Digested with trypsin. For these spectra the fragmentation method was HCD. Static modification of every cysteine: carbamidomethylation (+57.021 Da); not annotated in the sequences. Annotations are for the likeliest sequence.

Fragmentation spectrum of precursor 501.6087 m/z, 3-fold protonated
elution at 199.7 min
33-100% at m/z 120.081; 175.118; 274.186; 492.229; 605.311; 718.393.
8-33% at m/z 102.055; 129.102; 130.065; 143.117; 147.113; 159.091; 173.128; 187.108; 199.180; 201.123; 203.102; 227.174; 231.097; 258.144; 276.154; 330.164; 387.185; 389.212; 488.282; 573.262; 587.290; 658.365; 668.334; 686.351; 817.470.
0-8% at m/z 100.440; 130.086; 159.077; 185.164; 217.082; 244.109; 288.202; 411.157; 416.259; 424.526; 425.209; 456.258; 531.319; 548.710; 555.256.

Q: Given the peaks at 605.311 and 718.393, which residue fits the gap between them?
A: Observed 113.082, residue mass 113.084, matched to leucine or isoleucine (L/I).

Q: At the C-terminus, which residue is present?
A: Lysine [K].

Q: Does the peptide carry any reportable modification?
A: No, there is none to report.

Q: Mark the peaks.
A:
147.113	y1 +K
276.154	y2 +E
203.102	y3++ +E
492.229	y4 +S
605.311	y5 +L
718.393	y6 +L
817.470	y7 +V
231.097	b2 +TE
330.164	b3 +V
573.262	b5 +WG
686.351	b6 +L
129.102	y1-H2O
130.086	y1-NH3
258.144	y2-H2O
387.185	y3-H2O
555.256	b5-H2O
668.334	b6-H2O
173.128	internal LS-CO
199.180	internal LL-CO
201.123	internal LS
217.082	internal SE
227.174	internal LL
244.109	internal WG
456.258	internal VWGL
102.055	Imm-E
159.091	Imm-W

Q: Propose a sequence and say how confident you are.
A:
- TEVWGLVLLSEEK (prob. 0.99)

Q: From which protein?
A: WD repeat-containing protein 3 (WDR3, Q9UNX4), residues 192 to 204.

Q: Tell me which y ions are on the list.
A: y1, y2, y3, y4, y5, y6 and y7.